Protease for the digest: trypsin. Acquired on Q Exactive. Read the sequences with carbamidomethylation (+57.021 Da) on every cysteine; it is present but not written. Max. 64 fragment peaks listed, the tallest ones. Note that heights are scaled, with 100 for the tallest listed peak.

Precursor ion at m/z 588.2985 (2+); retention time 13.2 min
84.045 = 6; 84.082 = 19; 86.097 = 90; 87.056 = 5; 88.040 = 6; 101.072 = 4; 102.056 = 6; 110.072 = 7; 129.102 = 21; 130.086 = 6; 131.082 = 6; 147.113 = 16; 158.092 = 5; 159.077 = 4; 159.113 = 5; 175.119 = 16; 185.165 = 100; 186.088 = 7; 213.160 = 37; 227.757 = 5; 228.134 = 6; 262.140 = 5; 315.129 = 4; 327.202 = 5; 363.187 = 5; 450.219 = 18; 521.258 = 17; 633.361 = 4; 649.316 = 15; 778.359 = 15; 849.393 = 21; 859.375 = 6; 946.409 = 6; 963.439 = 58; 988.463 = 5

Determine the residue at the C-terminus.
K (lysine).

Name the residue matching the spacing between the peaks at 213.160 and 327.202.
The residue matching the gap of 114.042 is asparagine (N), residue mass 114.043.

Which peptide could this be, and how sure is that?
VLNAEQASTDK (confidence 0.99)

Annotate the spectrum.
* 84.045 = Imm-E-H2O
* 84.082 = Imm-K-NH3
* 86.097 = Imm-L/I
* 87.056 = Imm-N
* 88.040 = Imm-D
* 101.072 = Imm-Q
* 102.056 = Imm-E
* 129.102 = y1-H2O
* 130.086 = y1-NH3
* 131.082 = int. AS-CO
* 147.113 = y1
* 158.092 = int. NA-CO
* 159.077 = int. AS
* 185.165 = a2
* 186.088 = int. NA
* 213.160 = b2
* 228.134 = int. LN
* 262.140 = y2
* 315.129 = int. NAE
* 327.202 = b3
* 363.187 = y3
* 450.219 = y4
* 521.258 = y5
* 649.316 = y6
* 778.359 = y7
* 849.393 = y8
* 946.409 = y9-NH3
* 963.439 = y9